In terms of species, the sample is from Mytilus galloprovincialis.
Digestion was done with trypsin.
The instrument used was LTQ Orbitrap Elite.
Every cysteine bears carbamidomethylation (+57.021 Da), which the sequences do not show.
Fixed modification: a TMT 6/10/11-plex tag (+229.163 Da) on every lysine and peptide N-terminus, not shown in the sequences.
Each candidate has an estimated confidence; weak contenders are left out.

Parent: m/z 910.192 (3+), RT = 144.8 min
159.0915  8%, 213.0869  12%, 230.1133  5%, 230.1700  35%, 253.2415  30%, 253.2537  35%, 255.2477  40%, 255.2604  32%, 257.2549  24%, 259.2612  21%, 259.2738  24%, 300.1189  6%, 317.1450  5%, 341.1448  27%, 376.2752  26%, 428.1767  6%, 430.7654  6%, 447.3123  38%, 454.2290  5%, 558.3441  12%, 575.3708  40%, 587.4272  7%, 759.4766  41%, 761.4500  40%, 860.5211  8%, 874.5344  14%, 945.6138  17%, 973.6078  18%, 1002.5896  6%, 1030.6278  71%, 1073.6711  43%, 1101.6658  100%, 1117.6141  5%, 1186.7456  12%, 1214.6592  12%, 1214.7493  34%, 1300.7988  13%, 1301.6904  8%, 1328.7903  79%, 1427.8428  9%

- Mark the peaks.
  y1 = 376.28, y2 = 447.31, y3 = 575.37, y4 = 761.45, y5 = 874.53, y6 = 1002.59, y7 = 1117.61, b1 = 587.43, b3 = 759.48, b4 = 860.52, b4 2+ = 430.77, b5 = 973.61, b6 = 1030.63, b7 = 1101.67, b8 = 1214.75, b9 = 1328.79, y3-NH3 = 558.34, a5 = 945.61, a7 = 1073.67, a9 = 1300.80, int. PD = 213.09, int. SPD = 300.12, int. PDQ = 341.14, int. SPDQ = 428.18, int. PDQL = 454.23, immonium W = 159.09, tag ion = 230.17

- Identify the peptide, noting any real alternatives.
  KGDTLGALNVSPDQLWQAK
ID confidence: firm

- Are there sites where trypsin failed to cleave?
  The count is 1, after K1.

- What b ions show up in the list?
  b1, b3, b4, b5, b6, b7, b8 and b9.

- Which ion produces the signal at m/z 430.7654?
  m/z 430.7654 is identified as b4 2+, representing the first 4 residues (KGDT), charge 2+.

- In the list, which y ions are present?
  y1, y2, y3, y4, y5, y6 and y7.